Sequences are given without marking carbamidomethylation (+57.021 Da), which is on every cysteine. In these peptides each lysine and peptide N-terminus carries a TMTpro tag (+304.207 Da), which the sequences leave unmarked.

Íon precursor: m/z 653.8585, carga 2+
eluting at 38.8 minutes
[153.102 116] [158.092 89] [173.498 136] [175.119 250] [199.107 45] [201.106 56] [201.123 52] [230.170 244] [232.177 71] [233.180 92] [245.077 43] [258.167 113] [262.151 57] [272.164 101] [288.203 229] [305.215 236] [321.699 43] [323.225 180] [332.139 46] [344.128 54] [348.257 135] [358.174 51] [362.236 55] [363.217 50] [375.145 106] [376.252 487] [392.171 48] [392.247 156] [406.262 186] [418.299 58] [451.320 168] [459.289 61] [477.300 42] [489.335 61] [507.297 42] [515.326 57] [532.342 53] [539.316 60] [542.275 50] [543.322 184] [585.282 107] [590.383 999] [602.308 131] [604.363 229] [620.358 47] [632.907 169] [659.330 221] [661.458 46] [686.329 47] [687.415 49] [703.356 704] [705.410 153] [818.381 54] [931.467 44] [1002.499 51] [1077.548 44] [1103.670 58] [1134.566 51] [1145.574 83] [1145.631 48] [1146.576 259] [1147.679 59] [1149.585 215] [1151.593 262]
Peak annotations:
y1-NH3	158.092
y1	175.119
tag ion	305.215
a1	348.257
y3-NH3	375.145
b1	376.252
y3	392.171
b2	489.335
y5-NH3	585.282
y5	602.308
b3	604.363
y6-NH3	686.329
y6	703.356
b4	705.410
y7	818.381
y8	931.467
Interpretation: ALDTPLCGR
Probability correct: 0.99
Next best: none close
Mods: only the fixed ones; Elemental formula: C49[13C]7H96N14[15N]2O17S; Monoisotopic mass: 1305.7036 Da; Bond coverage: 6 of 8

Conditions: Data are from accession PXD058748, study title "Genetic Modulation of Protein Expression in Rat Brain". The sample was obtained from Rattus norvegicus. Recorded for this sample: material: whole brain. Digestion of the proteins employed trypsin. The mass spectrometer used was Orbitrap Fusion, with HCD as the fragmentation method.